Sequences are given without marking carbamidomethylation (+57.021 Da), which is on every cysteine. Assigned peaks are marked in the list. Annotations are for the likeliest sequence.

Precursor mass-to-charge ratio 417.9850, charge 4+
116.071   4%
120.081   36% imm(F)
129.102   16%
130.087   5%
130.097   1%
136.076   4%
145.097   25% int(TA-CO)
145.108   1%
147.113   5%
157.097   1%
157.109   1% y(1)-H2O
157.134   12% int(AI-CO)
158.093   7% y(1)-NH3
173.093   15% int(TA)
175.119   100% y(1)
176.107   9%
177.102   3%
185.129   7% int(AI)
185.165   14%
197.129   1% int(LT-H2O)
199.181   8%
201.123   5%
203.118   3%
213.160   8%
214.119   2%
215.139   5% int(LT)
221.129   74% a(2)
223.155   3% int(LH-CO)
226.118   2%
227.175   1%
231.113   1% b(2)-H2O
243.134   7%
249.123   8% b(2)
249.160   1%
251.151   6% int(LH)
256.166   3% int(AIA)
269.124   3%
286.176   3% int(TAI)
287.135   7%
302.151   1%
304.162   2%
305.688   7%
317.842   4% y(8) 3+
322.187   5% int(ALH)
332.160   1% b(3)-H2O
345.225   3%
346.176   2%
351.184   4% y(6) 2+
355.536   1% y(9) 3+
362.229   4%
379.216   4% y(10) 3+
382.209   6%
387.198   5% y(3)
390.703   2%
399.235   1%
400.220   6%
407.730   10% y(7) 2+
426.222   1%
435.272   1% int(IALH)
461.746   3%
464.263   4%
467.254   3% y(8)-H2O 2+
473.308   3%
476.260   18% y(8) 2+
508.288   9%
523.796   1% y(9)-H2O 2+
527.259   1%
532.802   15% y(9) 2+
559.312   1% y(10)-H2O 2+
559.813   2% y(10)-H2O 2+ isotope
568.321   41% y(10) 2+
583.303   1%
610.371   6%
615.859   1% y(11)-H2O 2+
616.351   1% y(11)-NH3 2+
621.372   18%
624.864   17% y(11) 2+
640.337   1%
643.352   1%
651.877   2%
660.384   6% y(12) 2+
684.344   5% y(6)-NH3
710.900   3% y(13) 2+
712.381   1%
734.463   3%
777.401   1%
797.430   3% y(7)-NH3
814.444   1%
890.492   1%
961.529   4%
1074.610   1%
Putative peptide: TFTAIALHLTGRPDR (almost certain)
Modified residues: none | Formula: C74H121N23O21 | Precursor mass error: +0.1 ppm | Intensity explained: 69% | Bond coverage: 10 of 14 | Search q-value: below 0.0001 | Source protein: Probable septum site-determining protein MinC (minC, A1BB80) | Taxon: Paracoccus denitrificans | Observed mass: 1667.911 Da | Order not shown by the fragments: T1-F2, T10-R12, P13-D14

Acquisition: The origin of the sample is Paracoccus denitrificans PD1222. Sample conditions: strain: PD1222; material: cells; time: mid-exponential phase; extract: SDS lysate, tryptic peptides (SP3). The sample was digested using trypsin. Instrument of acquisition: Q Exactive.